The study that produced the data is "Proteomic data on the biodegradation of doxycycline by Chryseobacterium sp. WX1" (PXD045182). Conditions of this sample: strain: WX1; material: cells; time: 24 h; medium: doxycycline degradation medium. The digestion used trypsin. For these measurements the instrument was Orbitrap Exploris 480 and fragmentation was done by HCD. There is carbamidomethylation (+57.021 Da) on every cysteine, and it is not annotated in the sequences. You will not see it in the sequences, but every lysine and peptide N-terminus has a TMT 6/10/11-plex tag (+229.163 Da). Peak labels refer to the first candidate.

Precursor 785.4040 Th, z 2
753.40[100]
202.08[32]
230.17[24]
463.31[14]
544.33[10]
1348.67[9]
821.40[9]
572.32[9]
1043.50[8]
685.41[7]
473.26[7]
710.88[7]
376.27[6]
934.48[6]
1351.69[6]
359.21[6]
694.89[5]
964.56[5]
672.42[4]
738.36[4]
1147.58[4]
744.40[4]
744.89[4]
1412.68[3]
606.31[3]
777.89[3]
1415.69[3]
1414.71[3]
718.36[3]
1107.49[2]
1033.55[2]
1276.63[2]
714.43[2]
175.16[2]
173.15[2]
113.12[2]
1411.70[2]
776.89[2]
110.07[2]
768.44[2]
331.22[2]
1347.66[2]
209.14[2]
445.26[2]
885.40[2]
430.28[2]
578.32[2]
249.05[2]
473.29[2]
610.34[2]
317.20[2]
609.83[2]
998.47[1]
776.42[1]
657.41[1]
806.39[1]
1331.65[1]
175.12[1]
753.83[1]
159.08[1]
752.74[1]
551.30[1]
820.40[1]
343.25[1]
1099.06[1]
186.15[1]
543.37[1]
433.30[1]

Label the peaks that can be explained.
intact tag 230.17 | a1 331.22 | b1 359.21 | y1 376.27 | a2 445.26 | y2 463.31 | b2 473.26 | a3 544.33 | b3 572.32 | y3 578.32 | y8(2+) 606.31 | a4 657.41 | b4 685.41 | y4 738.36 | prec-64(2+) 753.40 | b5-64 768.44 | prec-17(2+) 776.89 | y5-64 821.40 | y5 885.40 | y6-64 934.48 | y6 998.47 | y7-64 1033.55 | b7-64 1043.50 | b7 1107.49

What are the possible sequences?
ENVLM(+15.99)CDSK [almost certain, 99%]

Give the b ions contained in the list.
b1, b2, b3, b4 and b7.

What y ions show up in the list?
y1, y2, y3, y4, y5, y6 and y8.

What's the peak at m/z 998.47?
The ion at m/z 998.47 is y6, corresponding to the last 6 residues (LMCDSK), charge 1+.

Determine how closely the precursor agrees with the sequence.
Error -0.6 ppm vs. calculated m/z 785.4045.